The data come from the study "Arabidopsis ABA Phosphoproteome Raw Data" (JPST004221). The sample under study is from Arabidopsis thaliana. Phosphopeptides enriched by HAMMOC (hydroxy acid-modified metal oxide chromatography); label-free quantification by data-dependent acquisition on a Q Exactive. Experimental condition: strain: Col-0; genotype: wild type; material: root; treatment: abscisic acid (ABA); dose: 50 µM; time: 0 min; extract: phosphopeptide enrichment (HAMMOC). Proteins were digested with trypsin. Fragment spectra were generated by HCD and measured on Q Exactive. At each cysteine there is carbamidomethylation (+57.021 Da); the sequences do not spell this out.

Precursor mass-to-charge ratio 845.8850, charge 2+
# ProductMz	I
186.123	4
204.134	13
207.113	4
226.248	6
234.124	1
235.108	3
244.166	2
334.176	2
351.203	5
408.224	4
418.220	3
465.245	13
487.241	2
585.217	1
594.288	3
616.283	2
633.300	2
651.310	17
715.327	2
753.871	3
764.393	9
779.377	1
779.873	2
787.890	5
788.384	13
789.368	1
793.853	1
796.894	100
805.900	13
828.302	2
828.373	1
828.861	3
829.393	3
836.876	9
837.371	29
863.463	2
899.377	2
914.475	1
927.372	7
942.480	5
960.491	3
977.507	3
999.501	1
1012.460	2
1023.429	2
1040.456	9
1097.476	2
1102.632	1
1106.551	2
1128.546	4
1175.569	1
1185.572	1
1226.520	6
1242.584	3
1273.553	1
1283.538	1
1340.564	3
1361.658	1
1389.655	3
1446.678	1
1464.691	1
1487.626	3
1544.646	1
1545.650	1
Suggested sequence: NFRS[+79.9663]ENVLGEGGFGK (prob. 99%)
Mods: phosphorylation on S4; Calculated mass: 1689.7512 Da; Mass error: +2.5 ppm; Explained intensity: 81%; Backbone bonds with an ion: 13 of 14; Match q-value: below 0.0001; Neutral mass: 1689.755 Da
Ions assigned: y_2-H2O at 186.12; y_2 at 204.13; a_2 at 234.12; y_3-NH3 at 334.18; y_3 at 351.20; y_4 at 408.22; b_3 at 418.22; y_5 at 465.25; b_4-H3PO4 at 487.24; b_4 at 585.22; y_6 at 594.29; b_5-H3PO4 at 616.28; y_7-H2O at 633.30; y_7 at 651.31; y_13(2+) at 715.33; y_8 at 764.39; parent-H3PO4(2+) at 796.89; b_6 at 828.30; b_7-H3PO4 at 829.39; parent-H2O(2+) at 836.88; parent-NH3(2+) at 837.37; y_9 at 863.46; a_7 at 899.38; b_7 at 927.37; b_8-H3PO4 at 942.48; y_10 at 977.51; b_9-H3PO4 at 999.50; a_8 at 1012.46; b_8-NH3 at 1023.43; b_8 at 1040.46; b_9 at 1097.48; y_11 at 1106.55; b_10-H3PO4 at 1128.55; y_12-H3PO4 at 1175.57; b_11-H3PO4 at 1185.57; b_10 at 1226.52; b_12-H3PO4 at 1242.58; y_12 at 1273.55; b_11 at 1283.54; b_12 at 1340.56; b_13-H3PO4 at 1389.66; b_14-H3PO4 at 1446.68; b_13 at 1487.63; b_14 at 1544.65; b_14 13C at 1545.65